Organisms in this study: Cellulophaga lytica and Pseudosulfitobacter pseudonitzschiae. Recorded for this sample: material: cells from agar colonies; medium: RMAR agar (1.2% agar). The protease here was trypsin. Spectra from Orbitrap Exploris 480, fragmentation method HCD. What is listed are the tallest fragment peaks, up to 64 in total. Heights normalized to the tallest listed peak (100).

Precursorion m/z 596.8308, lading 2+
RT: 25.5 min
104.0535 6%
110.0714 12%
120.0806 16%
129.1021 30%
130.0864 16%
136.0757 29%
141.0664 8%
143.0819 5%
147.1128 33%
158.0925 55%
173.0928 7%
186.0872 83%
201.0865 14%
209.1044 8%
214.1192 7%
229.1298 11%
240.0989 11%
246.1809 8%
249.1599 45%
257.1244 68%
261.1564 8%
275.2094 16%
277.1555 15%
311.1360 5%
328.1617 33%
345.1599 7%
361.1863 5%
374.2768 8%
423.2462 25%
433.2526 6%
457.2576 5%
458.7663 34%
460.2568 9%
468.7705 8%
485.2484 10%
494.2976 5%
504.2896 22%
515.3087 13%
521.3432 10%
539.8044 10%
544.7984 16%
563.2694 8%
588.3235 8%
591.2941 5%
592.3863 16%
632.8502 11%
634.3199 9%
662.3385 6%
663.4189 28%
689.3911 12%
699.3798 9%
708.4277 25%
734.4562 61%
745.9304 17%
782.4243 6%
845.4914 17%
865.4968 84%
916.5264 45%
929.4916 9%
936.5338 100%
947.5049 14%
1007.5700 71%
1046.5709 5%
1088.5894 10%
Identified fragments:
ion	m/z
immonium M	104.0535
immonium F	120.0806
y1-18	129.1021
y1-17	130.0864
internal-AA	143.0819
y1	147.1128
a2	158.0925
b2	186.0872
internal-AAA	214.1192
a3	229.1298
b3-17	240.0989
b3	257.1244
y2	275.2094
b4-17	311.1360
b4	328.1617
internal-AAAM	345.1599
internal-AAAF	361.1863
y3	374.2768
y8^2	433.2526
y9-17^2	460.2568
y9^2	468.7705
y10^2	504.2896
y4	521.3432
y11^2	539.8044
y5	592.3863
y6	663.4189
y7	734.4562
y8	865.4968
y9	936.5338
y10	1007.5700
Rank 1: NAAAMAAAFVKK
Reliability: 99%
Mass error: +3.0 ppm | Share of listed intensity explained: 64% | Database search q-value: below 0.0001 | Protein: Serine hydroxymethyltransferase (glyA, F0R9X8) | Protein positions: 300-311 | Neutral mass: 1191.647 Da